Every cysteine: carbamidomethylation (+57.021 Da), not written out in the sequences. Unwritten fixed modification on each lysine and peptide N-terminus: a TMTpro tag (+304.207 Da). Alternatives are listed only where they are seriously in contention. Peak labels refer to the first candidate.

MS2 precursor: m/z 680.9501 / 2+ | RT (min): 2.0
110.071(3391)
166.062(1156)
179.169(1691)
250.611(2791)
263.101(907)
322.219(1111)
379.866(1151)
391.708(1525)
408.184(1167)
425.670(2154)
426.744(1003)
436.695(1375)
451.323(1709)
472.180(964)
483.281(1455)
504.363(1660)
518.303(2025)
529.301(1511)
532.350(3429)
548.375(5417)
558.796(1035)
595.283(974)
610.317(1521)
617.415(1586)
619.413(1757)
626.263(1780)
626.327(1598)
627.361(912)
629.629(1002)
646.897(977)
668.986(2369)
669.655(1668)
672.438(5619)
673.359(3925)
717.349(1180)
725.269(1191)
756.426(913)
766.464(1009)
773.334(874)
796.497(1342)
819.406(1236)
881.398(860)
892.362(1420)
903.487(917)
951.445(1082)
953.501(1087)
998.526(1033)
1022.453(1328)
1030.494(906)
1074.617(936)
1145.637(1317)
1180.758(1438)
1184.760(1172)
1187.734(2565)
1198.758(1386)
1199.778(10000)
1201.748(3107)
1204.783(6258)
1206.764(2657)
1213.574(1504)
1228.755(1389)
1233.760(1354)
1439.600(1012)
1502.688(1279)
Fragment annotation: 451.323 is y1, 504.363 is a2, 532.350 is b2, 548.375 is y2, 619.413 is y3, 672.438 is precursor-NH3^2+, 796.497 is b5-NH3
Suggested sequence: RAPLAPK - 95%
Modified residues: only the fixed ones; Precursor mass error: +0.7 ppm; Share of listed intensity explained: 18%; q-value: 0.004; Measured neutral mass: 1359.886 Da; Residues whose order the peaks leave open: R1-A2, P3-L4

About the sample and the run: Material from Homo sapiens was analysed. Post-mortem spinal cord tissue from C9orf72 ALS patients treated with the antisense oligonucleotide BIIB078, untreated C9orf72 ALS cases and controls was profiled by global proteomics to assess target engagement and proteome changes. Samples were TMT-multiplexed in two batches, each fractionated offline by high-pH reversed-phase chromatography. Conditions of this sample: run type: fraction series; material: spinal cord tissue; extract: high-pH reversed-phase peptide fraction; fraction: 24. Proteolysis: trypsin. Spectra were recorded on Orbitrap Astral using HCD fragmentation.